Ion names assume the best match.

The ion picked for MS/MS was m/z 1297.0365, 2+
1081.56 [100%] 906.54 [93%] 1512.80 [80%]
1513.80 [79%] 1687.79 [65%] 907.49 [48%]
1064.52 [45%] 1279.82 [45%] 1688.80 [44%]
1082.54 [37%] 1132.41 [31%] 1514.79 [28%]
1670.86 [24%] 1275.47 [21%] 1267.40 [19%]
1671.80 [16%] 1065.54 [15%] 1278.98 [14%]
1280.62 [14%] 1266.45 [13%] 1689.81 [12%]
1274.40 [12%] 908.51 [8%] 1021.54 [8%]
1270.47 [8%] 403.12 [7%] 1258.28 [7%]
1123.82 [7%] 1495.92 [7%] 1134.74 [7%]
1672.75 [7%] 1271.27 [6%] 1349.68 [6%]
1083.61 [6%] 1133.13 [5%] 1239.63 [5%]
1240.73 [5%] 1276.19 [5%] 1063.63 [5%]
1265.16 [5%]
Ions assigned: 906.54 = y7+ | 1021.54 = y8+ | 1134.74 = y9+ | 1349.68 = y11+ | 1512.80 = y12+ | 1081.56 = b10+ | 1687.79 = b15+ | 1063.63 = b10-H2O+ | 1064.52 = b10-NH3+ | 1670.86 = b15-NH3+ | 907.49 = y7+ iso1 | 1065.54 = b10-NH3+ iso1 | 1082.54 = b10+ iso1 | 1513.80 = y12+ iso1 | 1671.80 = b15-NH3+ iso1 | 1688.80 = b15+ iso1
Sequence: NSEMTQGPVDYSQLDMWGEMPR plus a sodium ion in place of a proton (+21.982 Da), site not determined 40%

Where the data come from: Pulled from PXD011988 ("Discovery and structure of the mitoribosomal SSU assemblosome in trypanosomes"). The sample was prepared from Trypanosoma brucei brucei TREU927. Digestion enzyme: trypsin. Mass spectrometer used: LTQ Orbitrap Elite. MS2 resolution: low (0.5 m/z tolerance).